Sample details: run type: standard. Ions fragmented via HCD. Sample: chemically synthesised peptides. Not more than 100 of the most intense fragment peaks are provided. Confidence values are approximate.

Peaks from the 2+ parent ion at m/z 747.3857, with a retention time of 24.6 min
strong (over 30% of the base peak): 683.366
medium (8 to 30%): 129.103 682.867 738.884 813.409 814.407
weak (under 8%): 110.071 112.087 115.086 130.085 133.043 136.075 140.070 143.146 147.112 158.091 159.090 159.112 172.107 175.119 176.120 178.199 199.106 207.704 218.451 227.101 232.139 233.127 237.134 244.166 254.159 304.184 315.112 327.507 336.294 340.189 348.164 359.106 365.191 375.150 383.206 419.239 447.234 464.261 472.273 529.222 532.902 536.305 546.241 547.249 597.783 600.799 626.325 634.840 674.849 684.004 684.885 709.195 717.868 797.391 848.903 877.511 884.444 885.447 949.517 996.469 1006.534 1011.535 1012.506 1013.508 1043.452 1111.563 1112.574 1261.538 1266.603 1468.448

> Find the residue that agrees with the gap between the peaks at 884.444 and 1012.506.
A residue mass of 128.059, that of glutamine (Q), matches the observed gap of 128.062.

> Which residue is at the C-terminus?
R (arginine).

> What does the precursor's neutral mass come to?
The value is 1492.757 Da, the product of (m/z − 1.00728) and 2.

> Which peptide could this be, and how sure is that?
EPRVQAPGLGPC(cam)GR, confident

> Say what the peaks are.
parent-NH3++ 738.884
y13++ 682.867
y8 813.409
y1 175.119
b2 227.101
y10 iso1 1013.508
y10 1012.506
a2 199.106
y5-NH3 529.222
y9 884.444
imm. C(cam) 133.043
b4-H2O 464.261
b3 383.206
y3-NH3 375.150
y11 1111.563
internal GPC(cam) 315.112
y2 232.139
b3-H2O 365.191
y5 546.241
y1 iso1 176.120
imm. R-NH3 112.087
y1-NH3 158.091